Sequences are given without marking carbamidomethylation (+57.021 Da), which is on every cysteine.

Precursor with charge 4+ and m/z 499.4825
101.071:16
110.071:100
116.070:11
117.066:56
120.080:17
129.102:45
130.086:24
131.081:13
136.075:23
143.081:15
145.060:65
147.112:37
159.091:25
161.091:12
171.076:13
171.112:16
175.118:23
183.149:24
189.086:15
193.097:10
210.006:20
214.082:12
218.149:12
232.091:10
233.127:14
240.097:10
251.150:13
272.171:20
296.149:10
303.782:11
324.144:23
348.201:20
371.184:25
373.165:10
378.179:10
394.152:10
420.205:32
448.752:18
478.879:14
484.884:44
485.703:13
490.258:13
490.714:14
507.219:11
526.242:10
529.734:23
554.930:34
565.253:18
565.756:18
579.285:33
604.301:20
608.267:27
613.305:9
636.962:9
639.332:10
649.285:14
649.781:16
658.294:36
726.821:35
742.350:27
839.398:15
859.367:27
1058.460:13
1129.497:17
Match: SGSTPLHWAAQGGHTECAK
Probability: 0.99
Modified residues: only the fixed ones
Chemical formula: C84H127N27O28S
Precursor error: -2.8 ppm
Cleavages seen: 14 of 18
Protein: Osteoclast-stimulating factor 1 (LOC116295876, A0A6P8I444)
Precursor neutral mass: 1993.901 Da
Fragment matches:
ion	m/z
immonium Q	101.071
immonium H	110.071
a2	117.066
y1-18	129.102
y1-17	130.086
int(AA)	143.081
b2	145.060
y1	147.112
immonium W	159.091
int(ST-28)	161.091
int(ST-18)	171.076
int(ST)	189.086
b3-18	214.082
y2	218.149
b3	232.091
int(LH)	251.150
int(HW-28)	296.149
int(HW)	324.144
int(PLH)	348.201
y6^2	373.165
y3	378.179
y13^3	484.884
y9-17^2	485.703
y4	507.219
y10^2	529.734
y15^3	554.930
y11^2	565.253
y11^2 iso1	565.756
y5	608.267
y12-18^2	649.285
y12-17^2	649.781
y12^2	658.294
y13^2	726.821
y8	859.367
y10	1058.460
y11	1129.497

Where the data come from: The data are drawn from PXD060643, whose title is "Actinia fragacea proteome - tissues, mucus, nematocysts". The sample comes from Actinia fragacea. Proteolytic enzyme: trypsin. The measurements used Q Exactive HF as the mass spectrometer and HCD for fragmentation.